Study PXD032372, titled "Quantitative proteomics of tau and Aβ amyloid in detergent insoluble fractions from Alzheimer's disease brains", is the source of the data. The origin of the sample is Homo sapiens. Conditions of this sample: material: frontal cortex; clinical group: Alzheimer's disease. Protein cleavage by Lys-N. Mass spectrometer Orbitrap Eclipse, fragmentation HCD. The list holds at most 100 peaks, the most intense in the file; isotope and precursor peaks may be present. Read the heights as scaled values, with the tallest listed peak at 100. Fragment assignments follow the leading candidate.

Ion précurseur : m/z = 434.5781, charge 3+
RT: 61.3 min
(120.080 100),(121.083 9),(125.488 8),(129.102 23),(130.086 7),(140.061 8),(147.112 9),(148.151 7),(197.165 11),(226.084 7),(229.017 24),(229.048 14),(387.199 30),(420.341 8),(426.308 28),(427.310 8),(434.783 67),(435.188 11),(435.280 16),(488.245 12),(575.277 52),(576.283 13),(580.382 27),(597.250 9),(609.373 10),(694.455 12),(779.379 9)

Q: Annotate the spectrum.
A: y3 = 387.199, y4 = 488.245, y5 = 575.277, y7 = 779.379, b4 = 426.308, b6 = 580.382, immonium F = 120.080, immonium F 13C = 121.083, b4 13C = 427.310, y5 13C = 576.283

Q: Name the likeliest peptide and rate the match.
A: KLALPGFSTPRD
Confidence: 99%

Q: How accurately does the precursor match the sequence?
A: By calculation the m/z is 434.5786, which means an error of -1.1 ppm.

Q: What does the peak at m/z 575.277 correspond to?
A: m/z: 575.277 | Ion: y5 | Description: the last 5 residues (STPRD), charge 1+

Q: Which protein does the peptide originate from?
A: Arf-GAP with SH3 domain, ANK repeat and PH domain-containing protein 1 (ASAP1, Q9ULH1), residues 750 to 761.